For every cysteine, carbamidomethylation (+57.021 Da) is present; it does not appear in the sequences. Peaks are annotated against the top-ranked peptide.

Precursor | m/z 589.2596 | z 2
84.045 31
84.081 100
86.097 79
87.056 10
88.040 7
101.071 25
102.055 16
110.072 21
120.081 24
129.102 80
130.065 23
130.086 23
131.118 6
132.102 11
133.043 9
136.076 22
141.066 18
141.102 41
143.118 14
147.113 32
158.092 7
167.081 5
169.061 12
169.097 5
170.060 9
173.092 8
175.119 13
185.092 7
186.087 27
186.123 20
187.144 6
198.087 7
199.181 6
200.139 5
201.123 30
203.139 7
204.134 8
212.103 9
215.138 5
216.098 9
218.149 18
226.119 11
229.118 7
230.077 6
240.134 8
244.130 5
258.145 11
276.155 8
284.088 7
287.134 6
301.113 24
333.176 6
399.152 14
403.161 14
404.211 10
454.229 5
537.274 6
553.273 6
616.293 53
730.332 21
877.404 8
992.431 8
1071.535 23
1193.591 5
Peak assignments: immonium K-NH3 = 84.081, immonium N = 87.056, immonium D = 88.040, immonium F = 120.081, y(1)-H2O = 129.102, y(1)-NH3 = 130.086, y(1) = 147.113, a(2) = 158.092, b(2)-NH3 = 169.061, b(2) = 186.087, y(2)-H2O = 200.139, y(2)-NH3 = 201.123, y(2) = 218.149, b(3)-NH3 = 284.088, b(3) = 301.113, y(3) = 333.176, int PDAD = 399.152, y(4) = 404.211, y(6) = 616.293, y(7) = 730.332, y(8) = 877.404, y(9) = 992.431
Possible peptides:
#1 ANDFNPDADAK: confident
Precursor error: -0.1 ppm; Backbone bonds with an ion: 8 of 10; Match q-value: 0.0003; Observed mass: 1176.505 Da; Specificity: one end was not made by the enzyme; Order not shown by the fragments: A1-N2, P6-D7

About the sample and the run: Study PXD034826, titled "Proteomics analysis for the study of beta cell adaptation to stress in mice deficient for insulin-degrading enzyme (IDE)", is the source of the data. The sample material stems from Mus musculus. Sample details: strain: NOD; material: pancreatic islets. The proteins were cleaved with trypsin. The mass spectrometer was timsTOF. The peak lists were processed by MaxQuant, which moves fragments of known charge to their 1+ m/z.